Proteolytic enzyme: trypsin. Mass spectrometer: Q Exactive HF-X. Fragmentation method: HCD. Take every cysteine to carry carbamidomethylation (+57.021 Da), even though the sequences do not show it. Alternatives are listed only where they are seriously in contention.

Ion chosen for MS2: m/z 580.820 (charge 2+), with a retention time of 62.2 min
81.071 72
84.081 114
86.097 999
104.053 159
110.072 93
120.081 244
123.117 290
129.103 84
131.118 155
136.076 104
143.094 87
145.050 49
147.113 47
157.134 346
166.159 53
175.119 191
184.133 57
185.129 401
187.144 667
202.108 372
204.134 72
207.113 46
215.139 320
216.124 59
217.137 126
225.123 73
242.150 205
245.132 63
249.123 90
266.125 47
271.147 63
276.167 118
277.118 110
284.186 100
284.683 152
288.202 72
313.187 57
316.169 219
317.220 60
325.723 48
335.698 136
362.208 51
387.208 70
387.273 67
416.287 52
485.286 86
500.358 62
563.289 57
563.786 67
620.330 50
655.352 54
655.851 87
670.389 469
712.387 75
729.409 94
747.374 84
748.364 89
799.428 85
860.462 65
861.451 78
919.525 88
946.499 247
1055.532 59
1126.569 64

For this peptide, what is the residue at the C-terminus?
The residue is arginine (R).

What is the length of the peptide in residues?
A total of 10 residues.

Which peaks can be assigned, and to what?
imm(L/I) (86.097), imm(F) (120.081), y1 (175.119), a2 (187.144), b2 (215.139), y6^2 (335.698), b3 (362.208), y3 (387.273), y6 (670.389), y7 (799.428), y8 (946.499)

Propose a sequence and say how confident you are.
TLFEPGEIVR
ID confidence: very high
Alternatives: nothing close
Probably co-isolated: LQAFEGVVIGK/2 at m/z 580.84, with y1 (147.113), y2 (204.134), b2 (242.150), b3 (313.187), y3 (317.220), y4 (416.287), y9 (919.525)